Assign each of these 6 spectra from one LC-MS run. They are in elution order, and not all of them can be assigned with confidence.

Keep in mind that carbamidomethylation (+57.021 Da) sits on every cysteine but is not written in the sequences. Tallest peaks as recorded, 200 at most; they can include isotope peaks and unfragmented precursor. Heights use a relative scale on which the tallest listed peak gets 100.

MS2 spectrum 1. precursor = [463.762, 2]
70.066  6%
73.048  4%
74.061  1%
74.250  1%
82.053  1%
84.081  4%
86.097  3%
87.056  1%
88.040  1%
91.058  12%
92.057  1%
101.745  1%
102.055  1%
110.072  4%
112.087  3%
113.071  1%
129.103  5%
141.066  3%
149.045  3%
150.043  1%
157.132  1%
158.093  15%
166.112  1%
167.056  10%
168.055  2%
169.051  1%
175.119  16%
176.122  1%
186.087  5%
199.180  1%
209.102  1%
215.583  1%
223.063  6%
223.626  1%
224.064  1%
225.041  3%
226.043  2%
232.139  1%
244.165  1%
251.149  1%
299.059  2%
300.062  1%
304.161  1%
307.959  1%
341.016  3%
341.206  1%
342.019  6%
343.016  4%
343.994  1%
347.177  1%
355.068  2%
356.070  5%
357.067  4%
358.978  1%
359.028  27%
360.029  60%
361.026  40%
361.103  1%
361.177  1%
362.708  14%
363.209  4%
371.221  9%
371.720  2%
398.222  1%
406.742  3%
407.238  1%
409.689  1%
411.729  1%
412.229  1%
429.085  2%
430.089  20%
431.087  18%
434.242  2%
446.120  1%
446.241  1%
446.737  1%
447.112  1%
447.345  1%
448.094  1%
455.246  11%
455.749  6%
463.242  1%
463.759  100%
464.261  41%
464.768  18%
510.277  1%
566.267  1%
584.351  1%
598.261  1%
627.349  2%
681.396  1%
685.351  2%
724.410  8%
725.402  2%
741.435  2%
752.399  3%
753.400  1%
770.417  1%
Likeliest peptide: NAPARLER, probability 0.40
Peak labels: imm. P (70.07); imm. L/I (86.10); a1 (87.06); imm. E (102.06); imm. R-NH3 (112.09); a2 (158.09); y1 (175.12); y1 isotope (176.12); b2 (186.09); y2 (304.16); y6-NH3 2+ (362.71); y6-NH3 2+ isotope (363.21); y6 2+ (371.22); y6 2+ isotope (371.72); y7-NH3 2+ (398.22); y7 2+ (406.74); precursor-NH3 2+ (455.25); precursor-NH3 2+ isotope (455.75); precursor 2+ (463.76); precursor 2+ isotope (464.26); b5 (510.28); y5-NH3 (627.35); y6-NH3 (724.41); y6 (741.44); b7 (752.40); b7 isotope (753.40)

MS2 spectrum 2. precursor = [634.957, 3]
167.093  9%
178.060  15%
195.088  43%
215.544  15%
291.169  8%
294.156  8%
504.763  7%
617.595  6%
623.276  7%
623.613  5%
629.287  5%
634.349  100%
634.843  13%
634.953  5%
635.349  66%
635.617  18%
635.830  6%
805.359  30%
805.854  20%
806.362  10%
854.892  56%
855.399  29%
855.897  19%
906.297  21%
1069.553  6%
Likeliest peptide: no peptide assigned

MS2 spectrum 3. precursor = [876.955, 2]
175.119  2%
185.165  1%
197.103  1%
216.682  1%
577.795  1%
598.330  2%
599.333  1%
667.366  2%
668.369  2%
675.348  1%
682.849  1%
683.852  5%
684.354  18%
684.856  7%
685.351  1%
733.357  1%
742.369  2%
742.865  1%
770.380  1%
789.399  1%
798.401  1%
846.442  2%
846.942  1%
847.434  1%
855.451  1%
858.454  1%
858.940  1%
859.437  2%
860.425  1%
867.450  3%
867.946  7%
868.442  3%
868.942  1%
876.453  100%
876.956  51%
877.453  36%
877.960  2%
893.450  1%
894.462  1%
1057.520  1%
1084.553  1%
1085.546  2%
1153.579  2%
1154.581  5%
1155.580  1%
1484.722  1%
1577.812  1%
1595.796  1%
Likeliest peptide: not identified

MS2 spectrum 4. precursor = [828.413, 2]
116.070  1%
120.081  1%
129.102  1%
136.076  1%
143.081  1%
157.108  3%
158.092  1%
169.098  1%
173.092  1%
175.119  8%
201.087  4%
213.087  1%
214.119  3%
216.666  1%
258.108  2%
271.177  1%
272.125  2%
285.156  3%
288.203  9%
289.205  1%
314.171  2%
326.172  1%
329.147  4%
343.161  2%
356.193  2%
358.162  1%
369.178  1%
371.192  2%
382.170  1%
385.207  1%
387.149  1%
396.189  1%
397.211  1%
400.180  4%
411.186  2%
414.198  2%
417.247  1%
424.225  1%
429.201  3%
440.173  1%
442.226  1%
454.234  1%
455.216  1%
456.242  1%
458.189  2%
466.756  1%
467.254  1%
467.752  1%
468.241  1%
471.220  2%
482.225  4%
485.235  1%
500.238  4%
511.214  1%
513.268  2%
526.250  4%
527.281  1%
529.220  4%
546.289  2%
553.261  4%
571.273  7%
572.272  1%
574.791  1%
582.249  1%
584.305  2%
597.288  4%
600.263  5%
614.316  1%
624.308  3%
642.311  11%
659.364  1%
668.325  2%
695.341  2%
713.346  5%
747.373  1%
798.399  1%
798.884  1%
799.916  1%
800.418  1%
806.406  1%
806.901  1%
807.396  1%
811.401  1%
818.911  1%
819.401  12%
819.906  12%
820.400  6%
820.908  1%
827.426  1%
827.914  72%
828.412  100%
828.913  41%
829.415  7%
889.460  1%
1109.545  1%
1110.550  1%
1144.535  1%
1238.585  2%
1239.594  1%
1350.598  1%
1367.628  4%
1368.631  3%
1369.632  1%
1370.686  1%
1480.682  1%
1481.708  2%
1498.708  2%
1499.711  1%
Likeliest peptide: unknown

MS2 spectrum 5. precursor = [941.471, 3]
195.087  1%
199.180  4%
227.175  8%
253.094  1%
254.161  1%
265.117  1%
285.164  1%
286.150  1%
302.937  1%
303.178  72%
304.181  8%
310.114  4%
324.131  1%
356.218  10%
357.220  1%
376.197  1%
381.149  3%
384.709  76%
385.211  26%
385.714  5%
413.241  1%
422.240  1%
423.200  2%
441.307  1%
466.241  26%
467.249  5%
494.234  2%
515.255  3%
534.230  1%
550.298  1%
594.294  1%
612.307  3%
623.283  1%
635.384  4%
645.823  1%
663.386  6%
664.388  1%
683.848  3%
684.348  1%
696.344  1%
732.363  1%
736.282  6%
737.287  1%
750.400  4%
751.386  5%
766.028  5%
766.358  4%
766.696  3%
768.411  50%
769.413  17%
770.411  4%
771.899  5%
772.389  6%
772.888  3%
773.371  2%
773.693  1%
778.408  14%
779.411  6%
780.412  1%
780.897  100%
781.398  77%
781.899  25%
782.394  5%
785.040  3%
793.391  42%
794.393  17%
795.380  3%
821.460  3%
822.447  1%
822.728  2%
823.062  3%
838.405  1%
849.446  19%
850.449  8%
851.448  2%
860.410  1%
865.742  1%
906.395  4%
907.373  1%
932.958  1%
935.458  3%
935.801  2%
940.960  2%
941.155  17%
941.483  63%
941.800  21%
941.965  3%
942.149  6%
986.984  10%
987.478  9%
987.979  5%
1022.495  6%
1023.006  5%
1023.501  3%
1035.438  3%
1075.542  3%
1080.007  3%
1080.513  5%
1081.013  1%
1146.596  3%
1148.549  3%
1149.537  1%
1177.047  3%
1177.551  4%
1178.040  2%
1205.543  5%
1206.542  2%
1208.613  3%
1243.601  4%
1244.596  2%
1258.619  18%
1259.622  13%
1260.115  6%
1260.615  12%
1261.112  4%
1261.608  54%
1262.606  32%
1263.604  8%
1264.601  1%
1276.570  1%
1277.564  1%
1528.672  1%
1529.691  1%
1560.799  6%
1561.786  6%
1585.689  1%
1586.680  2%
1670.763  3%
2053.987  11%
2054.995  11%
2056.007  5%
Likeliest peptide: unknown

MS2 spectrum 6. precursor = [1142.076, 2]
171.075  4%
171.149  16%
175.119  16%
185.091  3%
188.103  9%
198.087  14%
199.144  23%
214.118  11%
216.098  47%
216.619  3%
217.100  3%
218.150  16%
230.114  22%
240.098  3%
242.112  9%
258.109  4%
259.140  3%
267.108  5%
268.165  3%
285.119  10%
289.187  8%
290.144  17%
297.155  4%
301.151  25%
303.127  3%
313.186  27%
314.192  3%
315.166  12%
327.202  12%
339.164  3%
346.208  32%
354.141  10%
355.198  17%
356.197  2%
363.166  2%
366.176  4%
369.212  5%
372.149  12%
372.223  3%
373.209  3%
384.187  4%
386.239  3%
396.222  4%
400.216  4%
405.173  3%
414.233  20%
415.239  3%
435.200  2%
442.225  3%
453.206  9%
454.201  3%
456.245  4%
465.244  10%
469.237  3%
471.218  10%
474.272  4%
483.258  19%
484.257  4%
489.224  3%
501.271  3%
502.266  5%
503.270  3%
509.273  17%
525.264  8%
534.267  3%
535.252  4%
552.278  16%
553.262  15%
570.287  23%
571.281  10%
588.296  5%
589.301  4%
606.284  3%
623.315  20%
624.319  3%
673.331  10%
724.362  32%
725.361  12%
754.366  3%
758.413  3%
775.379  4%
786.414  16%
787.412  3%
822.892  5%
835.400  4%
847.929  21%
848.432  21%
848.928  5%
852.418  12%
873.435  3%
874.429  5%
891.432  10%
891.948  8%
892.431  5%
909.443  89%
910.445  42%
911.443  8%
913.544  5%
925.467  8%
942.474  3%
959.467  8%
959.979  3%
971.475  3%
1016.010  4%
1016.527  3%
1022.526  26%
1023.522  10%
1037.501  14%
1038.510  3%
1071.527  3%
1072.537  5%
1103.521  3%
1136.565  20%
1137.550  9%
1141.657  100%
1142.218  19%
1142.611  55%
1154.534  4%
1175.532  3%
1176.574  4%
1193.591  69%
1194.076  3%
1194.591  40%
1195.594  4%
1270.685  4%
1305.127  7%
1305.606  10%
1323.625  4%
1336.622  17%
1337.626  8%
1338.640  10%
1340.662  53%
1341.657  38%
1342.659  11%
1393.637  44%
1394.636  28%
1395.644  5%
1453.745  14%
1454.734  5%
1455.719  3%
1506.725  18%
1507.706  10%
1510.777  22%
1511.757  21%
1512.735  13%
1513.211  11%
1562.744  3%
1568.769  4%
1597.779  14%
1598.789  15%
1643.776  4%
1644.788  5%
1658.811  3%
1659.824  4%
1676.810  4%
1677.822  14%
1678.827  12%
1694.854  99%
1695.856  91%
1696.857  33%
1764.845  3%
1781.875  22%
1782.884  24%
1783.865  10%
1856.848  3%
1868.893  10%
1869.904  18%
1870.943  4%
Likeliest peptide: no peptide assigned

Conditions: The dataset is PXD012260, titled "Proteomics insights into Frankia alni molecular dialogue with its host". The sample derives from Frankia alni ACN14a. Proteins were digested with trypsin. Spectra from Q Exactive.